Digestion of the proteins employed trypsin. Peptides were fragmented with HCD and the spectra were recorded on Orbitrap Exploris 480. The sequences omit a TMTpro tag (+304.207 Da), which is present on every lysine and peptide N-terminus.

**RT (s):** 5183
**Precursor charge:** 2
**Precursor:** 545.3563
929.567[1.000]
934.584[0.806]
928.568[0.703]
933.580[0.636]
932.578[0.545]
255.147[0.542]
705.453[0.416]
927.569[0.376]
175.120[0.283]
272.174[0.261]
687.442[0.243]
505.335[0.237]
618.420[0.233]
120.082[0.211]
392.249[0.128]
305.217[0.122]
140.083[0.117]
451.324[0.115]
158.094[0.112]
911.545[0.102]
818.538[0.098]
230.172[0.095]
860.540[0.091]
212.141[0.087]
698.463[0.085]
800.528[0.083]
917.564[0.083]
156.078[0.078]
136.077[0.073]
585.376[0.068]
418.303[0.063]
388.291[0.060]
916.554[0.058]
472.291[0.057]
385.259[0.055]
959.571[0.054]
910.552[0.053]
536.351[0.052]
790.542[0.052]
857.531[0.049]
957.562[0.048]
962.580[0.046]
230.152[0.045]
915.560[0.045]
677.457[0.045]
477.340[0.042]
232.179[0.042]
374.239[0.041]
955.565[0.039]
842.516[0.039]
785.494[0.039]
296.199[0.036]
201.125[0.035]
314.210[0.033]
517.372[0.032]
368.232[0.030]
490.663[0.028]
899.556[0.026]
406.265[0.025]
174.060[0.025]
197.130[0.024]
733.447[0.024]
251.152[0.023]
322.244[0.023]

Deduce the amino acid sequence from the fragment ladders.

The precursor is at m/z 545.3563, its charge is 2+, and its neutral mass is 1088.698 Da.

For the y series, read from the C-terminus and start from water plus a proton (19.018):
y1 175.120: +156.102 = R
y2 272.174: +97.054 = P
y3 385.259: +113.085 = L/I
y4 472.291: +87.032 = S
y5 585.376: +113.085 = L/I
y6 698.463: +113.087 = L/I
Last y ion to MH+: 391.24 = S with the terminal +304.21

Beginning at a proton (1.007), read the b ions from the N-terminus:
b1 392.249: +391.242 = S with the terminal +304.21
b2 505.335: +113.086 = L/I
b3 618.420: +113.085 = L/I
b4 705.453: +87.033 = S
b5 818.538: +113.085 = L/I
From the final b ion to the full peptide (MH+, water subtracted): 253.16 = a gap that may be P + R (this step gives no order)

Match: SLLSLPR, calculated mass 1088.688 Da. The ladders do not distinguish L from I.

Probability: 99%
Fragment annotation: 158.09: y1-NH3, 175.12: y1, 255.15: y2-NH3, 272.17: y2, 296.20: int. LLS-H2O, 305.22: tag ion, 314.21: int. LLS, 368.23: y3-NH3, 385.26: y3, 392.25: b1, 472.29: y4, 477.34: a2, 505.34: b2, 536.35: parent-H2O^2, 585.38: y5, 618.42: b3, 677.46: a4, 687.44: b4-H2O, 698.46: y6, 705.45: b4, 790.54: a5, 800.53: b5-H2O, 818.54: b5